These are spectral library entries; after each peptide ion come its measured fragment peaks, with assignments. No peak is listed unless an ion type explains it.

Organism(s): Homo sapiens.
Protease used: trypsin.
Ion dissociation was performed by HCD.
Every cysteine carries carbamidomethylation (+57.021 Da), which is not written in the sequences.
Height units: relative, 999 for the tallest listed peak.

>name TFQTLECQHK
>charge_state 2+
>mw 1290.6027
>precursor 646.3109
MZ	intensity	annotation
110.072	78	immonium H
120.081	130	immonium F
129.103	60	y1-H2O
130.087	54	y1-NH3
147.113	130	y1
212.103	57	int(QT-H2O)
221.129	999	a2
230.114	61	int(QT)
249.124	220	b2
266.160	58	y2-H2O
276.135	68	int(FQ)
284.172	147	y2
377.182	92	b3
412.233	38	y3
460.219	43	b4-H2O
478.233	51	b4
572.260	169	y4
683.296	66	y5-H2O
701.305	248	y5
814.389	217	y6
915.436	455	y7
1008.454	56	b8
1025.488	74	y8-H2O
1026.473	232	y8-NH3
1043.496	178	y8
END
Est. probability: 0.99

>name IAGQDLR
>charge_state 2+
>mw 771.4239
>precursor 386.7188
MZ	intensity	annotation
129.066	12	int(AG)
157.134	292	a2
158.092	24	y1-NH3
175.119	108	y1
185.129	153	b2
186.087	26	int(GQ)
271.175	27	y2-NH3
288.203	555	y2
301.115	49	int(GQD)
372.151	26	int(AGQD)
403.230	63	y3
514.263	13	y4-NH3
531.289	34	y4
571.284	32	y5-NH3
588.310	865	y5
642.320	33	y6-NH3
659.348	999	y6
END
Est. probability: 0.99

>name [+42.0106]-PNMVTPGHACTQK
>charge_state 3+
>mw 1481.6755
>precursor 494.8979
MZ	intensity	annotation
104.053	32	immonium M
110.071	165	immonium H
112.075	999	a1
129.102	225	y1-H2O
130.086	90	y1-NH3
147.113	147	y1
201.124	49	int(VT)
203.121	113	int(MV-CO)
218.096	142	int(NM-CO)
226.118	61	a2
231.115	60	int(MV)
236.105	47	b2-H2O
246.090	172	int(NM)
254.113	269	b2
258.147	39	y2-NH3
345.160	69	int(NMV)
372.679	34	y6++
385.154	142	b3
449.712	80	y8++
484.223	71	b4
607.286	166	y5
744.351	63	y6
801.368	93	y7
898.417	282	y8
999.467	140	y9
END
Est. probability: 0.99

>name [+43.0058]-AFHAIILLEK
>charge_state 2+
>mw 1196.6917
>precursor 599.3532
MZ	intensity	annotation
84.081	298	immonium K-NH3
86.097	999	immonium L/I
110.071	983	immonium H
120.081	637	immonium F
129.102	340	y1-H2O
130.086	392	y1-NH3
147.113	495	y1
209.104	190	int(HA)
258.144	358	y2-H2O
276.156	259	y2
356.171	228	int(FHA)
399.176	340	b3
468.798	745	y8++
470.214	489	b4
502.323	210	y4
583.291	486	b5
696.381	407	b6
728.491	394	y6
799.524	750	y7
809.465	311	b7
936.580	215	y8
END
Est. probability: 0.99